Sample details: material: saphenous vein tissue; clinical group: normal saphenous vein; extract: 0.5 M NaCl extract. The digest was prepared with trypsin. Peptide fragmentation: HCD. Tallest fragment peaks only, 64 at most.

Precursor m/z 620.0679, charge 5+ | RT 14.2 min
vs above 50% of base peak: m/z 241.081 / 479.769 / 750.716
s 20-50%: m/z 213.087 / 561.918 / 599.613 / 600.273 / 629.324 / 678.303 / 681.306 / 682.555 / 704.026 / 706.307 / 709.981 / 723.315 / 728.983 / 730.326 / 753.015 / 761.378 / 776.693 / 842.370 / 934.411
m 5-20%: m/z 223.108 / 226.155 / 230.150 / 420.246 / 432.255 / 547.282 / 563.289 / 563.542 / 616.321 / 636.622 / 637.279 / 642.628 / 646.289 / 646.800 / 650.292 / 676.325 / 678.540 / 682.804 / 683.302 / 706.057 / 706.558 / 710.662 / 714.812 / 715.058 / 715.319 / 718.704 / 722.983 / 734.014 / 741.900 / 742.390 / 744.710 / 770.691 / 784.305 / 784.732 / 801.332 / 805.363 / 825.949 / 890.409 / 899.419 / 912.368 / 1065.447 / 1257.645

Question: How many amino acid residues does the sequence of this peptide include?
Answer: 25 residues.

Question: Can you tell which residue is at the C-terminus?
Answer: It is arginine (R).

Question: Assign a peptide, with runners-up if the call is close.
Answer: [-17.0265]-QEEEREQGSDEISHHEKMEEEDKER [99%]

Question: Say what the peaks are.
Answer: 241.081 [b(2)], 730.326 [y(11)++], 728.983 [y(18)+++], 561.918 [y(13)+++], 842.370 [y(13)++], 213.087 [a(2)], 934.411 [y(7)], 709.981 [y(17)+++], 599.613 [y(14)+++], 805.363 [y(6)], 432.255 [y(3)], 784.305 [b(6)], 642.628 [y(15)+++], 676.325 [y(5)], 912.368 [b(7)], 547.282 [y(4)], 1065.447 [y(8)], 890.409 [y(14)-NH3++]